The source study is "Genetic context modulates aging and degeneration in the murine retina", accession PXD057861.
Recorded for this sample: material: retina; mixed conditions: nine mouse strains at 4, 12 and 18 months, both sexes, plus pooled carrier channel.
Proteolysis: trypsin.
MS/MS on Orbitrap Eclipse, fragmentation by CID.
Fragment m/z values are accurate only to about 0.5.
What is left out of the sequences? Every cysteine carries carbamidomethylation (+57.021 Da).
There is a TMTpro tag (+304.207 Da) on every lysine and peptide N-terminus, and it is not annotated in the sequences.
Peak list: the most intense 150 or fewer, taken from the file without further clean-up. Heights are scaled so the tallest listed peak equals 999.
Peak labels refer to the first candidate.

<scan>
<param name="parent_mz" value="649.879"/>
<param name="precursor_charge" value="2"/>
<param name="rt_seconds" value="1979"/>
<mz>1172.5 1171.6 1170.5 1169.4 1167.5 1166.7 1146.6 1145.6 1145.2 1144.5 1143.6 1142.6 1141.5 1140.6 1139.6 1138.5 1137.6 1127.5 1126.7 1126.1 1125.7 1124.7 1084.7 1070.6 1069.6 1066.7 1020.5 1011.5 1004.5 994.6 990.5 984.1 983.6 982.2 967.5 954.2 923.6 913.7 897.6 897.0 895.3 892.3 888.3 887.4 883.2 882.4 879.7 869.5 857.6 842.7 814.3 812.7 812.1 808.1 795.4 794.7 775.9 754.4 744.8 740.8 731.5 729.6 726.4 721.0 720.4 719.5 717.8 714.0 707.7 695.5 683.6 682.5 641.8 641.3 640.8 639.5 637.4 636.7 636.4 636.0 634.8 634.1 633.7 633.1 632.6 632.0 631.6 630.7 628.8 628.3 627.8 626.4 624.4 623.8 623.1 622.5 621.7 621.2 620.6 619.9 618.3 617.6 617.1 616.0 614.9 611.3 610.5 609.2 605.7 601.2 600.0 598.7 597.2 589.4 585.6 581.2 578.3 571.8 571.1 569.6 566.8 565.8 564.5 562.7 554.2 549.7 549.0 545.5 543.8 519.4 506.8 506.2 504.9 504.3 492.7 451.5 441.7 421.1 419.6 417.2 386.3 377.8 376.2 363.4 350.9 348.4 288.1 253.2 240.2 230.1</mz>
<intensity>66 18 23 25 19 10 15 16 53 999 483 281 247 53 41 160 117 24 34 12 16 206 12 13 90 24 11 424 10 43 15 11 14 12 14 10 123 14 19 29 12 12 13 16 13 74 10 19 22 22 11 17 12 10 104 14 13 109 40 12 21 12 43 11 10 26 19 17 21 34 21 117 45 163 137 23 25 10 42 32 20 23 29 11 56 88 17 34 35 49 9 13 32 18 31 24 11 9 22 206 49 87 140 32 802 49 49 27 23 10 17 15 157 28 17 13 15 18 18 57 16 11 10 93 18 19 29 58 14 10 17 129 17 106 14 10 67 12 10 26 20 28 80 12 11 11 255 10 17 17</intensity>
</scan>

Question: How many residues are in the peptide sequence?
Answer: It contains 8 residues.

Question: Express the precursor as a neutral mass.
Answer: Multiplying (m/z − 1.00728) by 2 gives a neutral mass of 1297.743 Da.

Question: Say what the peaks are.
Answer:
288.1,y2 +LR
417.2,y3 +E
682.5,y5 +HQ
795.4,y6 +L
923.6,y7 +Q
376.2,b1 +A
504.3,b2 +Q
617.6,b3 +L
754.4,b4 +H
882.4,b5 +Q
1011.5,b6 +E
506.2,b6++
1124.7,b7 +L
994.6,b6-NH3
589.4,a3
640.8,p-H2O++
683.6,y5 isotope
1125.7,b7 isotope

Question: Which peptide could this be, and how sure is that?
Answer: AQLHQELR
Est. probability: 0.99
Could also be: none in contention

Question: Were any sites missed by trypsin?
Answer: Zero missed sites.

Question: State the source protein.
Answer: Rootletin (Crocc, Q8CJ40), residues 1987 to 1994 (not unique: other genes encoding it, 1).